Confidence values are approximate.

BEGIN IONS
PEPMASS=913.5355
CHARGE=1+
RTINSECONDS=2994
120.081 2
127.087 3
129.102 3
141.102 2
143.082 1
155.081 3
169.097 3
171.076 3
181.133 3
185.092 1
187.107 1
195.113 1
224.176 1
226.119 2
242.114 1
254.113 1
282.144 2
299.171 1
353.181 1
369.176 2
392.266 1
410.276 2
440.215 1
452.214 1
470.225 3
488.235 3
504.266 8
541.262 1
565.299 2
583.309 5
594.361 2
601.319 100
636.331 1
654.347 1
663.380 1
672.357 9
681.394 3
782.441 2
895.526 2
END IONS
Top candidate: KLAPPSSTL
How sure: 99%
Competing matches: none close
Modified residues: none; Molecular formula: C41H72N10O13; Theoretical neutral mass: 912.5280 Da; Precursor error: +0.2 ppm; Bond coverage: 6 of 8; Species: Homo sapiens
Peak annotations:
- int. AP-CO, 141.102
- int. AP, 169.097
- int. PS, 185.092
- int. PP, 195.113
- int. PPS, 282.144
- int. APPS, 353.181
- int. PPSS, 369.176
- b4-H2O, 392.266
- b4, 410.276
- int. PPSST, 470.225
- y5, 504.266
- y6-H2O, 583.309
- b6, 594.361
- y6, 601.319
- y7-H2O, 654.347
- b7-H2O, 663.380
- y7, 672.357
- b7, 681.394
- b8, 782.441
- prec-H2O, 895.526

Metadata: Source species: Homo sapiens. Conditions of this sample: extract: HLA-I bound peptides (immunoprecipitation). No protease was added before measurement. Note that the data were acquired on Orbitrap Fusion Lumos with HCD fragmentation.